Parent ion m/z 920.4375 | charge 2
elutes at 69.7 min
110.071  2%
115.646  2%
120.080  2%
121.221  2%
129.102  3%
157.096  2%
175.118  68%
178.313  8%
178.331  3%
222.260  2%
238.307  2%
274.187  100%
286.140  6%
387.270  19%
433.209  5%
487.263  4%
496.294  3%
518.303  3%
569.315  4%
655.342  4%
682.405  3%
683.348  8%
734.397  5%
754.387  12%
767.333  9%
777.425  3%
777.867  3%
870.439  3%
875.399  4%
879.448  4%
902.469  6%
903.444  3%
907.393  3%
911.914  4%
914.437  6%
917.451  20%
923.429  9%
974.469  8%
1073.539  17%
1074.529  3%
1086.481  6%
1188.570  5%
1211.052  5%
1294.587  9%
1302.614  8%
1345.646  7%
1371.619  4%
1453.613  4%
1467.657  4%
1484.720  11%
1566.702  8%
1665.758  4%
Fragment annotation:
mz,ion
175.12,y1+
274.19,y2+
387.27,y3+
767.33,y6+
923.43,y8+
1086.48,y9+
1294.59,y11+
777.87,y13++
157.10,b2+
286.14,b3+
433.21,b4+
683.35,b6+
754.39,b7+
917.45,b8+
974.47,b9+
1073.54,b10+
1188.57,b11+
1302.61,b12+
1453.61,b13+
1566.70,b14+
1665.76,b15+
129.10,a2+
911.91,precursor-NH3++
110.07,immonium H
120.08,immonium F
Peptide: GVEFIHAYGVDNC[Trioxidation]LVR (0.90)
Chemical formula: C80H122N22O26S | Calculated monoisotopic mass: 1838.8621 Da | Share of listed intensity explained: 76% | Bond coverage: 14 of 15 | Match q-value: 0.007 | Observed mass: 1838.860 Da

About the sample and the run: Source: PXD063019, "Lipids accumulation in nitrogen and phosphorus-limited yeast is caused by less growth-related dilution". Species in the dataset: Yarrowia lipolytica and Rhodotorula toruloides. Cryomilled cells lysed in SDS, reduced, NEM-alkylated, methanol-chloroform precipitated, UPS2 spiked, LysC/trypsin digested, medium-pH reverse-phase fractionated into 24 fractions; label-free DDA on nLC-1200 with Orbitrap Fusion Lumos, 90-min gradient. Conditions of this sample: strain: IFO0880; material: cells; method: label-free data-dependent acquisition, Orbitrap Fusion Lumos. The enzyme used for digestion was trypsin. Ion dissociation was performed by HCD.